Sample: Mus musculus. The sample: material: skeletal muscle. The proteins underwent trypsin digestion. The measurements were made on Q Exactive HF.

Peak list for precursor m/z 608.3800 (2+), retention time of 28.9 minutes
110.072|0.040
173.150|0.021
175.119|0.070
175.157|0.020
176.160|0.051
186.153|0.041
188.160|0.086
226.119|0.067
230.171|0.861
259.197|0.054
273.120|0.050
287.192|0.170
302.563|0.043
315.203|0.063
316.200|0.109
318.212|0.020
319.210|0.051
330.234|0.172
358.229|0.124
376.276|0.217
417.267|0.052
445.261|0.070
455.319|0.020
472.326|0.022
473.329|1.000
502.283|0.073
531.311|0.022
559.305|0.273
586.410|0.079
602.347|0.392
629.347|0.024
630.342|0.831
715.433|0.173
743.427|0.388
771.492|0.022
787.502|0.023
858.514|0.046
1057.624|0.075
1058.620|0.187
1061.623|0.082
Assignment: (tmt)-GASGGALPK(tmt), secure
Modifications: a TMT 6/10/11-plex tag on the N-terminus and a TMT 6/10/11-plex tag on K9 | Share of listed intensity explained: 82% | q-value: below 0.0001 | Protein's organism: Mus musculus | Measured neutral mass: 1214.745 Da
Identified fragments:
110.072|0.040 (unknown)
173.150|0.021 (unknown)
175.119|0.070 (unknown)
175.157|0.020 (unknown)
176.160|0.051 (unknown)
186.153|0.041 (unknown)
188.160|0.086 (unknown)
226.119|0.067 (unknown)
230.171|0.861 (tag ion)
259.197|0.054 (a1)
273.120|0.050 (int(ASGG))
287.192|0.170 (b1)
302.563|0.043 (unknown)
315.203|0.063 (unknown)
316.200|0.109 (unknown)
318.212|0.020 (unknown)
319.210|0.051 (unknown)
330.234|0.172 (a2)
358.229|0.124 (b2)
376.276|0.217 (y1)
417.267|0.052 (a3)
445.261|0.070 (b3)
455.319|0.020 (y2-18)
472.326|0.022 (unknown)
473.329|1.000 (y2)
502.283|0.073 (b4)
531.311|0.022 (a5)
559.305|0.273 (b5)
586.410|0.079 (y3)
602.347|0.392 (a6)
629.347|0.024 (unknown)
630.342|0.831 (b6)
715.433|0.173 (a7)
743.427|0.388 (b7)
771.492|0.022 (y6)
787.502|0.023 (unknown)
858.514|0.046 (unknown)
1057.624|0.075 (unknown)
1058.620|0.187 (unknown)
1061.623|0.082 (unknown)